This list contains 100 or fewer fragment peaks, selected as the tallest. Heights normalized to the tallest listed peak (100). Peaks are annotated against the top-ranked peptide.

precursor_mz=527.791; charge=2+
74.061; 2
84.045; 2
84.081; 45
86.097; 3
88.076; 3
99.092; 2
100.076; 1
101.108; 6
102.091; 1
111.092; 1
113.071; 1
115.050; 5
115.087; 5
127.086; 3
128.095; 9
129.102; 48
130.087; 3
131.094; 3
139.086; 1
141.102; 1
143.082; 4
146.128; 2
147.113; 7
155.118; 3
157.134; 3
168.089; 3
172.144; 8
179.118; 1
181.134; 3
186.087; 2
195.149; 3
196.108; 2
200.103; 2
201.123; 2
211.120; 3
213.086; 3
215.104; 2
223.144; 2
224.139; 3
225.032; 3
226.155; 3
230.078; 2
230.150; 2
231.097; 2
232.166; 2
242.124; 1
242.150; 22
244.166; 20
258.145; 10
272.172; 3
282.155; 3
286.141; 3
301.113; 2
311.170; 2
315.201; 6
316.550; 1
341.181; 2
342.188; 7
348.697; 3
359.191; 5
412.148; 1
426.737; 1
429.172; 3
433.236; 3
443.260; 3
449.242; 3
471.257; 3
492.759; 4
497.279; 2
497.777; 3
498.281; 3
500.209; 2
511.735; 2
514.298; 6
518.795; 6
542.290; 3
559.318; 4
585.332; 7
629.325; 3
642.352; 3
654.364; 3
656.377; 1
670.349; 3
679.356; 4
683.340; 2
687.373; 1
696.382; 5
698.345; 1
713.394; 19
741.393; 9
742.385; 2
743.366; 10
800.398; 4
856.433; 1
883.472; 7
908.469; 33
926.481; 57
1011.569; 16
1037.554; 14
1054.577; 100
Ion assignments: y1 +K at 147.11, y3 +PD at 359.19, y6 +PTR at 713.39, b1 +[Carbamyl]-A at 115.05, b2 +A at 186.09, b3 +R at 342.19, b6 +PTR at 696.38, b6++ at 348.70, b8 +PD at 908.47, y1-H2O at 129.10, y1-NH3 at 130.09, y3-H2O at 341.18, y4-H2O at 497.28, y7-NH3++ at 426.74, b4-H2O++ at 211.12, b6-NH3 at 679.36, p at 1054.58, imm(T) at 74.06, imm(K-NH3) at 84.08, imm(K) at 101.11
Peptide: [Carbamyl]-AARPTRPDK (possible)
Observed mass: 1053.567 Da

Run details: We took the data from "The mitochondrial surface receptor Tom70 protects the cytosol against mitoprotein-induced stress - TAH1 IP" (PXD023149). Taxonomy: Saccharomyces cerevisiae. Experimental condition: material: cell lysate; extract: GFP-Trap immunoprecipitate. For digestion, trypsin was used. The measurements were made on Q Exactive HF. The software merged each recognised isotope cluster into one peak at charge 1.